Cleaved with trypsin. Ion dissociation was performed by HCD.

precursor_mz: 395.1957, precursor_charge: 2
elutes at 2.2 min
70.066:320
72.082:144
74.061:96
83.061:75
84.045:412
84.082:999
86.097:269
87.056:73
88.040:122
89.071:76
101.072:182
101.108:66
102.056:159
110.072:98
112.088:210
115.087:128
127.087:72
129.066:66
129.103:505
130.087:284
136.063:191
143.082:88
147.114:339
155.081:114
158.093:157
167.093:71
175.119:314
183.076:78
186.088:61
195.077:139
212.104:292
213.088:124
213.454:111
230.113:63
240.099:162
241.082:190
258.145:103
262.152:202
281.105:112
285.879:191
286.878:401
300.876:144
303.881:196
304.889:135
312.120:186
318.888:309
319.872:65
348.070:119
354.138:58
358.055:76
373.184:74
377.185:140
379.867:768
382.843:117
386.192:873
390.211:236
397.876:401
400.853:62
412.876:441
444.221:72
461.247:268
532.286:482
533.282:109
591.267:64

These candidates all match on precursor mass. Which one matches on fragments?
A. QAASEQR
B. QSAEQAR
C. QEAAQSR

Answer: C (QEAAQSR).

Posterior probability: 0.99
Matched peaks: {"386.192": "precursor-H2O²⁺", "532.286": "y5", "84.045": "immonium E-H2O", "175.119": "y1", "461.247": "y4", "390.211": "y3", "112.088": "immonium R-NH3", "262.152": "y2", "241.082": "b2-NH3", "312.120": "b3-NH3", "101.072": "a1", "240.099": "b2-H2O", "102.056": "immonium E", "158.093": "y1-NH3", "373.184": "y3-NH3", "444.221": "y4-NH3", "230.113": "a2"}